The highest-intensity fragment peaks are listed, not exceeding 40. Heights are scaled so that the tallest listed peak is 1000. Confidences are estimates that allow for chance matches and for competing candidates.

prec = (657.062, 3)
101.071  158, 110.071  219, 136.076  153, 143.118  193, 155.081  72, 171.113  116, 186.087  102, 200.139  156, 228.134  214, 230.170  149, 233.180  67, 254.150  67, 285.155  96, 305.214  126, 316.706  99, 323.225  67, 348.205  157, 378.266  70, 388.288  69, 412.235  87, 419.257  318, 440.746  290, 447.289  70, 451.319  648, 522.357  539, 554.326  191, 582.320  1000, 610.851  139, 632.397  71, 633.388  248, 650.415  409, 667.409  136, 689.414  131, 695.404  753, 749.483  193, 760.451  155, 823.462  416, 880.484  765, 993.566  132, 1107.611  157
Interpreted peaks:
101.071,Q immonium
136.076,Y immonium
143.118,GI-CO internal
171.113,GI internal
186.087,QG internal
200.139,IN-CO internal
228.134,IN internal
285.155,GIN internal
305.214,intact tag
419.257,b1+
451.319,y1+
522.357,y2+
554.326,a2+
582.320,b2+
633.388,y3-NH3+
650.415,y3+
667.409,a3+
695.404,b3+
749.483,y4+
823.462,b4+
880.484,b5+
993.566,b6+
1107.611,b7+
Best match: (+304.21)-NYIQGINLVQAK(+304.21)
How sure: almost certain
Could also be: n/a
Modifications: a TMTpro tag on the N-terminus and a TMTpro tag on K12
Calculated monoisotopic mass: 1968.1653 Da
Intensity explained: 78%
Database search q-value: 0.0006
From protein: Large ribosomal subunit protein bL12m (MRPL12, P52815)
Protein positions: 151-162
Measured neutral mass: 1968.164 Da

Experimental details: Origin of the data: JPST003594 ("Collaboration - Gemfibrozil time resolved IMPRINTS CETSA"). The biological material was derived from Homo sapiens. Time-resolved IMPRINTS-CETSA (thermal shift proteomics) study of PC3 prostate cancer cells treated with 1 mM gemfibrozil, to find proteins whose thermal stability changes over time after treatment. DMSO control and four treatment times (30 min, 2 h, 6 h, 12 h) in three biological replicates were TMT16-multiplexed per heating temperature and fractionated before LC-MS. Sample details: strain: PC3; fraction: 18. The protease here was trypsin. Spectra were acquired by HCD fragmentation; the instrument was Q Exactive.